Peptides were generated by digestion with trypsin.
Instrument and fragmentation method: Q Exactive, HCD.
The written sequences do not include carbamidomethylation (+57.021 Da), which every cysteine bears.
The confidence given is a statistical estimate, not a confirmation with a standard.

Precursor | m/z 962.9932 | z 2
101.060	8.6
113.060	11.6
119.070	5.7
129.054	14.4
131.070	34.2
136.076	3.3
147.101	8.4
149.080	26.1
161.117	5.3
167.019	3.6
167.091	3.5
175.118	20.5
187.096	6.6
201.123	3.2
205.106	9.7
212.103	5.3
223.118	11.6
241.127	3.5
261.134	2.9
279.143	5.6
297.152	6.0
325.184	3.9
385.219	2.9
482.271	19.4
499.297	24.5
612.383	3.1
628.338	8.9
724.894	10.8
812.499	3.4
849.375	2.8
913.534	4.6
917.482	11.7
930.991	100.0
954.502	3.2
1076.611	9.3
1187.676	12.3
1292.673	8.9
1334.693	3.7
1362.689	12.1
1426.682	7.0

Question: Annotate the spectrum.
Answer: 175.12 = y1, 499.30 = y4, 612.38 = y5, 812.50 = y7, 913.53 = y8, 1076.61 = y9, 1292.67 = y11, 724.89 = y12^2, 849.38 = b7, 1426.68 = b12, 385.22 = y3-NH3, 482.27 = y4-NH3, 1362.69 = b12-CH4SO, 930.99 = precursor-CH4SO^2, 325.18 = IPN internal, 136.08 = Imm-Y

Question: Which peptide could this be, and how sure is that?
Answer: M(+15.99)TLDRSEYTSLIPNLR, 0.99

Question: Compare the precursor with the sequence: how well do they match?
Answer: Error -0.3 ppm vs. calculated m/z 962.9935.

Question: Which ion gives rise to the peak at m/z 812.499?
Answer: The signal at m/z 812.499 corresponds to y7, namely the last 7 residues (SLIPNLR), charge 1+.

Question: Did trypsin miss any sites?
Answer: Missed cleavages: 1; C-terminal to R5.

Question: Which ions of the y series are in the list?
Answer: y1, y4, y5, y7, y8, y9, y11 and y12.